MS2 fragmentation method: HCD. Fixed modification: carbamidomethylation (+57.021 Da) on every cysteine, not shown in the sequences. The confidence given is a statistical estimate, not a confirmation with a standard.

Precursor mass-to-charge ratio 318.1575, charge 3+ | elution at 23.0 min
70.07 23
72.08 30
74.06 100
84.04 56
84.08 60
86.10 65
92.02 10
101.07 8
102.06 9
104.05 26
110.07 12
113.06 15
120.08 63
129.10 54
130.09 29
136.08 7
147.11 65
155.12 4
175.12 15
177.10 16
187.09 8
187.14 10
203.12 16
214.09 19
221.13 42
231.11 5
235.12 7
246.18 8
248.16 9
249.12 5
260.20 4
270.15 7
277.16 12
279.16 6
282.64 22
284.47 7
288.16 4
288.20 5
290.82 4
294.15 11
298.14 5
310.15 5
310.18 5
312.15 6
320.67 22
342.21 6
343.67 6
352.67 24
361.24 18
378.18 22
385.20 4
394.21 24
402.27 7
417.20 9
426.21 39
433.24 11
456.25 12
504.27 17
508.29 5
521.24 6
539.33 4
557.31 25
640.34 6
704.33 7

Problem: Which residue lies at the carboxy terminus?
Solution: Lysine, symbol K.

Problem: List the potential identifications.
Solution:
1. TFM[Oxidation]THATK: 99%

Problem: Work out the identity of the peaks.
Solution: y1 at 147.11 | y1 2+ at 74.06 | y2 at 248.16 | y4 at 456.25 | y5 at 557.31 | y5 2+ at 279.16 | y6 at 704.33 | y6 2+ at 352.67 | y7 2+ at 426.21 | y7 3+ at 284.47 | b2 at 249.12 | y1-H2O at 129.10 | y1-NH3 at 130.09 | y5-H2O 2+ at 270.15 | y6-CH4SO at 640.34 | y6-CH4SO 2+ at 320.67 | y6-H2O 2+ at 343.67 | y7-CH4SO 2+ at 394.21 | y7-H2O 2+ at 417.20 | b2-H2O at 231.11 | a2 at 221.13 | parent-H2O 3+ at 312.15 | int THA at 310.15 | immonium K-NH3 at 84.08 | immonium M at 104.05 | immonium H at 110.07 | immonium F at 120.08